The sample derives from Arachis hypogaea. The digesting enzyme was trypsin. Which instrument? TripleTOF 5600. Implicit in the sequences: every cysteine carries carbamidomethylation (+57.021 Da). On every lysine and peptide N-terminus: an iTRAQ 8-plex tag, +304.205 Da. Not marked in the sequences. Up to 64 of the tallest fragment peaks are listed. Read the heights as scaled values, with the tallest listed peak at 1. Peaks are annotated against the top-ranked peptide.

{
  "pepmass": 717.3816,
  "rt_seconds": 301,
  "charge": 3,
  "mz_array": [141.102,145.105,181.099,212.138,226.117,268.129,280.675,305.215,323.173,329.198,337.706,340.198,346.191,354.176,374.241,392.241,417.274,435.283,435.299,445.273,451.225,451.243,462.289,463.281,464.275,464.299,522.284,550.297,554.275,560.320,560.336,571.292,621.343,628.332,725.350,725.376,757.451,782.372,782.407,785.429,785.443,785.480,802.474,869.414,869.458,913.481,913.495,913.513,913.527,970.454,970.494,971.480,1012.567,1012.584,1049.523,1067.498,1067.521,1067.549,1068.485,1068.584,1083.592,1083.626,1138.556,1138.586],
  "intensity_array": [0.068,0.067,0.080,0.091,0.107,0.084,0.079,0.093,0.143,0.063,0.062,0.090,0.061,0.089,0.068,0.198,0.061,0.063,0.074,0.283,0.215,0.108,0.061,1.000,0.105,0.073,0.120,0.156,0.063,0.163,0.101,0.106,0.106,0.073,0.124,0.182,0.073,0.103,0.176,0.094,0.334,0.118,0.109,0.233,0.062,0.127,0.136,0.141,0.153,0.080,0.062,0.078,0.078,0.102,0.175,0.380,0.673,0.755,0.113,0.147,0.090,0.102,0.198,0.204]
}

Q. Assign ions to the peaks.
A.
ion	m/z
internal PQ	226.117
internal PPQ	323.173
internal PQQ	354.176
b1	392.241
a2	435.283
b2-H2O	445.273
internal PPQQ	451.225
b2	463.281
internal PPQQV	550.297
y6-NH3	554.275
b3	560.336
y6	571.292
y8	725.376
a5	757.451
b5	785.443
y10	869.414
b6	913.513
y11	970.454
b7	1012.567
y12-H2O	1049.523
y12	1067.521
b8	1083.626
y13	1138.556

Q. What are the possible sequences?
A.
1. SAPPQQVAPTSGPGPQGGGR (0.99)

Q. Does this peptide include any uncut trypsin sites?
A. Missed cleavages: none.

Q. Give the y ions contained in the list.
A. y6, y8, y10, y11, y12 and y13.

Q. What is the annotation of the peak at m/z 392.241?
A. m/z 392.241 is labelled b1, which refers to the first residue (S), charge 1+.